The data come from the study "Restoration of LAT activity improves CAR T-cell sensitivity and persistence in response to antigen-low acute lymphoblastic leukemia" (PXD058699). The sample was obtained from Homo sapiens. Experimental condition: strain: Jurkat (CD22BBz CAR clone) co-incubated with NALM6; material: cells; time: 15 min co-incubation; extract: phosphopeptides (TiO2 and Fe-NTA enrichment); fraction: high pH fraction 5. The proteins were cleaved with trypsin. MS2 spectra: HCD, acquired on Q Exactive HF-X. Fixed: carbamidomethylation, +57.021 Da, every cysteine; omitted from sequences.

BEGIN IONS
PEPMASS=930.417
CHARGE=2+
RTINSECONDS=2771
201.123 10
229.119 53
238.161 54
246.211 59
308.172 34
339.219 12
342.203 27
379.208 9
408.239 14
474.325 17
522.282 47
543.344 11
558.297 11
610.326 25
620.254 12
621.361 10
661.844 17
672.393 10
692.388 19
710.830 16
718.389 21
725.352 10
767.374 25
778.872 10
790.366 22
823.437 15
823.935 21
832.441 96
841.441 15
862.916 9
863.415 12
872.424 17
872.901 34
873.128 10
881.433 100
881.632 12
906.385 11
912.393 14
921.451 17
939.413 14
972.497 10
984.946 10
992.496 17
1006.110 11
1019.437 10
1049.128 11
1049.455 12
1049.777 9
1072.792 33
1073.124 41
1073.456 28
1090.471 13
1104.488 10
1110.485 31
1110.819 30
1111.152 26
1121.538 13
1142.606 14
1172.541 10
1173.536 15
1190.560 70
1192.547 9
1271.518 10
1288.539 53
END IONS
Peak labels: 201.12 (a2), 229.12 (b2), 246.21 (LK[Label:2H(4)] internal), 339.22 (y3), 342.20 (b3), 408.24 (y4-H3PO4), 474.33 (b4), 522.28 (y5-H3PO4), 543.34 (b5-H3PO4), 620.25 (y5), 672.39 (b6-H3PO4), 692.39 (y7-H3PO4), 710.83 (y13-H3PO4 2+), 767.37 (y14-H3PO4 2+), 790.37 (y7), 881.43 (parent-H3PO4 2+), 921.45 (y9-H3PO4), 972.50 (b9-H3PO4), 992.50 (y10-H3PO4), 1019.44 (y9), 1073.46 (y10-NH3), 1090.47 (y10), 1121.54 (y11-H3PO4), 1142.61 (b11-H3PO4), 1288.54 (y12-H3PO4)
Assignment: VELK[Label:2H(4)]S[Phospho]EANDAVNS[Phospho]STK[Label:2H(4)] (0.70); alternatively VELK[Label:2H(4)]S[Phospho]EANDAVNSST[Phospho]K[Label:2H(4)] (0.20); alternatively VELK[Label:2H(4)]S[Phospho]EANDAVNSS[Phospho]TK[Label:2H(4)] (0.10)
These differ only in where the modification sits.
Protein match: Protein CASC3 (CASC3, O15234)
Protein positions: 113-128
Taxon: Homo sapiens